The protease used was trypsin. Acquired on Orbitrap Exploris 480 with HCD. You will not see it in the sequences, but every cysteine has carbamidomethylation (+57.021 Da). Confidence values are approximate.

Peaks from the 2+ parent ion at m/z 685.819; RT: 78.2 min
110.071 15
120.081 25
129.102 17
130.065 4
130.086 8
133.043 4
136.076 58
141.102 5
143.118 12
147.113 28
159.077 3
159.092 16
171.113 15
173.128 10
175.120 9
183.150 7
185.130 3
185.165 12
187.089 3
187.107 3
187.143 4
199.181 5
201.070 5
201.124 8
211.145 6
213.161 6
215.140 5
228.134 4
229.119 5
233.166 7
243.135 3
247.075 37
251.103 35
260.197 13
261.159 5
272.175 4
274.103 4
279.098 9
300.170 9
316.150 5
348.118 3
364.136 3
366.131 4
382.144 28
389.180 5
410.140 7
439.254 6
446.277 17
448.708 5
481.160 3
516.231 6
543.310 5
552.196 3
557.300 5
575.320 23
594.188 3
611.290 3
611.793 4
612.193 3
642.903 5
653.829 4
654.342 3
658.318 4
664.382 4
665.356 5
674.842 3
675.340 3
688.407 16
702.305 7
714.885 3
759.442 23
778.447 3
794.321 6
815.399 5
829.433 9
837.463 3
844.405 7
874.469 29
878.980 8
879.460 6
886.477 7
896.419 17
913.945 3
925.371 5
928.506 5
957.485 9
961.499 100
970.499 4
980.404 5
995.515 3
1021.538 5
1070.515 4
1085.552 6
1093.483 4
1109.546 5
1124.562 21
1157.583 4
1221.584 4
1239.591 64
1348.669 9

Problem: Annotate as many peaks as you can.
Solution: 147.113 -> y1 | 260.197 -> y2 | 446.277 -> y3 | 575.320 -> y4 | 688.407 -> y5 | 759.442 -> y6 | 874.469 -> y7 | 961.499 -> y8 | 1124.562 -> y9 | 1239.591 -> y10 | 247.075 -> b2 | 410.140 -> b3 | 612.193 -> b5 | 925.371 -> b8 | 129.102 -> y1-H2O | 130.086 -> y1-NH3 | 1221.584 -> y10-H2O | 611.290 -> y10-H2O^2 | 594.188 -> b5-H2O | 382.144 -> a3 | 185.130 -> int. AI | 215.140 -> int. IE-CO | 243.135 -> int. IE | 251.103 -> int. YS | 272.175 -> int. WL-CO | 274.103 -> int. SDA | 279.098 -> int. N(deam)Y | 300.170 -> int. WL | 348.118 -> int. N(deam)YS-H2O | 366.131 -> int. N(deam)YS | 481.160 -> int. N(deam)YSD | 136.076 -> immonium Y | 159.092 -> immonium W | 611.793 -> y10-H2O^2+i

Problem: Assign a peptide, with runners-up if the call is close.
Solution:
1. MN(deam)YSDAIEWLK	0.99

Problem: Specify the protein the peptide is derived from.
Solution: Asparagine--tRNA ligase, cytoplasmic (Nars1, Q8BP47), residues 402 to 412.

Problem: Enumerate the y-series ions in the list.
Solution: y1, y2, y3, y4, y5, y6, y7, y8, y9 and y10.